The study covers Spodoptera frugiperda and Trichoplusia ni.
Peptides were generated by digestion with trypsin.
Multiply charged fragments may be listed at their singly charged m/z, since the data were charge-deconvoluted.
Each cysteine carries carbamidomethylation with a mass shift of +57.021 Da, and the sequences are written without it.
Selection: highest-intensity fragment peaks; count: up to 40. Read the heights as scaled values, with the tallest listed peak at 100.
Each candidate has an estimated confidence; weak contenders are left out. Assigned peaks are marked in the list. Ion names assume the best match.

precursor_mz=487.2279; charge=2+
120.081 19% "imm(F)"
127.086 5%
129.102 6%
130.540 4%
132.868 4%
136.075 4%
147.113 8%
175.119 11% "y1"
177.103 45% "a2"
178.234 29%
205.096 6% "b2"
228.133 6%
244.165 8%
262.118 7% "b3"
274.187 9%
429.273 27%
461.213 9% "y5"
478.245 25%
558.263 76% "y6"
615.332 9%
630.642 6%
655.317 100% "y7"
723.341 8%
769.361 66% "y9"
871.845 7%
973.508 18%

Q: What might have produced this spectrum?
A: GFGGPPGGGN(+0.98)R 0.90

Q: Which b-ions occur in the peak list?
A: b2 and b3.

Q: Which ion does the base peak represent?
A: m/z 655.317 is identified as y7, representing the last 7 residues (PPGGGNR), charge 1+.

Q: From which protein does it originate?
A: RNA-binding protein Rsf1 (LOC118265479, A0A2H1V327, Spodoptera frugiperda), residues 101 to 111 (shared; other genes: 1).